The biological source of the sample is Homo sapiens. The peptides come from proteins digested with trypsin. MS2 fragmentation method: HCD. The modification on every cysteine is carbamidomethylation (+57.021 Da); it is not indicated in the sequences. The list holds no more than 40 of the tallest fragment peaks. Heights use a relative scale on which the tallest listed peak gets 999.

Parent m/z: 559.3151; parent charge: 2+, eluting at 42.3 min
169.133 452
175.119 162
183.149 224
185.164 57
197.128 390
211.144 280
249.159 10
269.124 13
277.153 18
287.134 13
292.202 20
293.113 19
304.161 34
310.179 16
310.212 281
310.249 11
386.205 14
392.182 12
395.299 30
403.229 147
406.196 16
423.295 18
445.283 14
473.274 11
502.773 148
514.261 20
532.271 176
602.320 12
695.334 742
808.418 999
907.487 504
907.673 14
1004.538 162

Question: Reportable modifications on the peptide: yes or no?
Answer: Yes, deamidation on Q6.

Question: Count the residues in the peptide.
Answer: It has 9 residues.

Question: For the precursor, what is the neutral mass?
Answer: M = (m/z − 1.00728) × 2 = 1116.616 Da.

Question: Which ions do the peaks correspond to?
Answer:
y1 +R: 175.119
y2 +E: 304.161
y3 +V: 403.229
y4 +Q(+0.98): 532.271
y5 +Y: 695.334
y6 +L: 808.418
y7 +V: 907.487
y8 +P: 1004.538
y8^2+: 502.773
b2 +LP: 211.144
b3 +V: 310.212
b4 +L: 423.295
y2-17: 287.134
y3-17: 386.205
y4-18: 514.261
b3-18: 292.202
a2: 183.149
a4: 395.299
int(PV-28): 169.133
int(PV): 197.128
int(LY-28): 249.159
int(LY): 277.153
int(YQ(+0.98)): 293.113
int(YQ(+0.98)V): 392.182
int(LYQ(+0.98)): 406.196
int(PVLY): 473.274
int(PVLYQ(+0.98)): 602.320

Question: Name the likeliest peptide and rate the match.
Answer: LPVLYQ(+0.98)VER
P(correct): 99%
Runners-up: none in contention

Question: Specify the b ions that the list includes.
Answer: b2, b3 and b4.

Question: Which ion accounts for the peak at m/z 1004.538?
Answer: The signal at m/z 1004.538 is annotated y8: the last 8 residues (PVLYQVER), charge 1+.

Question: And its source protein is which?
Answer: Acyl-coenzyme A thioesterase 8 (ACOT8, O14734), residues 92 to 100.

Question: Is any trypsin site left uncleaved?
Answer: No missed cleavages.